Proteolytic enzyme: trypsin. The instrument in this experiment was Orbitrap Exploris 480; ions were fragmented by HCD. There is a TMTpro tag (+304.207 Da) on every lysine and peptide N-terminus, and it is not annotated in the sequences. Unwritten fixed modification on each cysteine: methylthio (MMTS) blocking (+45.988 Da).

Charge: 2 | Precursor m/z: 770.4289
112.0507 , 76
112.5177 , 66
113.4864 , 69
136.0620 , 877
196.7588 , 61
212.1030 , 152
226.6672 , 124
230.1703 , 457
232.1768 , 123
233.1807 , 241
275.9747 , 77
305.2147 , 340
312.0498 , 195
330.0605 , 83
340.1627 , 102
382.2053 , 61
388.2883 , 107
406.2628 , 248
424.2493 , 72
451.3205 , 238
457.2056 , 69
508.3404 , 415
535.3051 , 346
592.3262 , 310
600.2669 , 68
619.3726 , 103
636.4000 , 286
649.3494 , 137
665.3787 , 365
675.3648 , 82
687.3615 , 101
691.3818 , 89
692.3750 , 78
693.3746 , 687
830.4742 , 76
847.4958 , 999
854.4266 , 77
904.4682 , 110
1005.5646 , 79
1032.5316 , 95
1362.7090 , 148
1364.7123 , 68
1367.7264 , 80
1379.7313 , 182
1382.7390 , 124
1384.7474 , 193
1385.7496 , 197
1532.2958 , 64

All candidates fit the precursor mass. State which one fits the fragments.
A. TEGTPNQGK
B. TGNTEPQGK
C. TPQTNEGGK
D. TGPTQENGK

A, which is TEGTPNQGK. How many b and y ions does each candidate match? 12 for A, 6 for B, 4 for C and 4 for D.

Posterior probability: 99%
Fragment assignments: 451.3205: y1, 508.3404: y2, 636.4000: y3, 847.4958: y5, 424.2493: y5++, 1005.5646: y7, 406.2628: b1, 535.3051: b2, 592.3262: b3, 693.3746: b4, 904.4682: b6, 1032.5316: b7, 619.3726: y3-NH3, 830.4742: y5-NH3, 675.3648: b4-H2O, 665.3787: a4, 212.1030: internal-PN, 340.1627: internal-PNQ, 305.2147: tag ion